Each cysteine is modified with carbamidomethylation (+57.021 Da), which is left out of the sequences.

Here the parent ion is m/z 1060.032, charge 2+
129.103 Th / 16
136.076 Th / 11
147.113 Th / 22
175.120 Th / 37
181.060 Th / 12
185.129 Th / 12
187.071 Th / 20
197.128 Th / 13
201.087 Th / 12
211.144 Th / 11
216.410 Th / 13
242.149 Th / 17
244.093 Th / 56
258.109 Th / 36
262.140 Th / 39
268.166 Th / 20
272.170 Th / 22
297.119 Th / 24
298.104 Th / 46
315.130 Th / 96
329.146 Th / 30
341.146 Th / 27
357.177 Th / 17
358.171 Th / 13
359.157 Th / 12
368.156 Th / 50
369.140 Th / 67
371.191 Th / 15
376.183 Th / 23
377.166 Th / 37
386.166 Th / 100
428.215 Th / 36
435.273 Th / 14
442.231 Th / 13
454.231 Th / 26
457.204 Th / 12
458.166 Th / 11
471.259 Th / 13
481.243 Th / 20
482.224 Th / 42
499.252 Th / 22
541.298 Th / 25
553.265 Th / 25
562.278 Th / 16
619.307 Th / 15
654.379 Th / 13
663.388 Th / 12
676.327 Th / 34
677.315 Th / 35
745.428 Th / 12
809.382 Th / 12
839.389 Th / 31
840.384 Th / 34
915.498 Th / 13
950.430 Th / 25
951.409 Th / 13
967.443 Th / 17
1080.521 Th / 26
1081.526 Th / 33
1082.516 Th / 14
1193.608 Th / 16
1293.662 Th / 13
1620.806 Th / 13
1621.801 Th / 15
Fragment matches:
m/z 147.113: y1
m/z 262.140: y2
m/z 376.183: y3
m/z 562.278: y5
m/z 619.307: y6
m/z 676.327: y7
m/z 839.389: y8
m/z 967.443: y9
m/z 1080.521: y10
m/z 1193.608: y11
m/z 1620.806: y15
m/z 244.093: b2
m/z 315.130: b3
m/z 386.166: b4
m/z 499.252: b5
m/z 129.103: y1-18
m/z 358.171: y3-18
m/z 359.157: y3-17
m/z 950.430: y9-17
m/z 297.119: b3-18
m/z 298.104: b3-17
m/z 368.156: b4-18
m/z 369.140: b4-17
m/z 481.243: b5-18
m/z 482.224: b5-17
m/z 553.265: b6-17
m/z 809.382: b8-18
m/z 471.259: a5
m/z 185.129: int(AI)
m/z 187.071: int(DA)
m/z 201.087: int(AE)
m/z 242.149: int(IQ)
m/z 258.109: int(EQ)
m/z 329.146: int(AEQ)
m/z 357.177: int(EQV)
m/z 371.191: int(DAAI)
m/z 428.215: int(AEQV)
m/z 442.231: int(IAEQ)
m/z 136.076: imm(Y)
m/z 1081.526: y10 M+1
m/z 1621.801: y15 M+1
Matches:
  QDAAIAEQVIIQYGGSVNDK - 99%
PTMs: none | Theoretical neutral mass: 2118.0593 Da | Cleavages seen: 14 of 19 | Species: Proteus mirabilis | Observed mass: 2118.049 Da

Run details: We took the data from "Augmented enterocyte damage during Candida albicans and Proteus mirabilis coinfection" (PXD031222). Species in the dataset: Candida albicans and Proteus mirabilis HI4320. Experimental condition: strain: HI4320; medium: KBM cell culture medium; treatment: none (unconditioned medium); time: 5 h. Digest: trypsin. Data were collected on Q Exactive HF.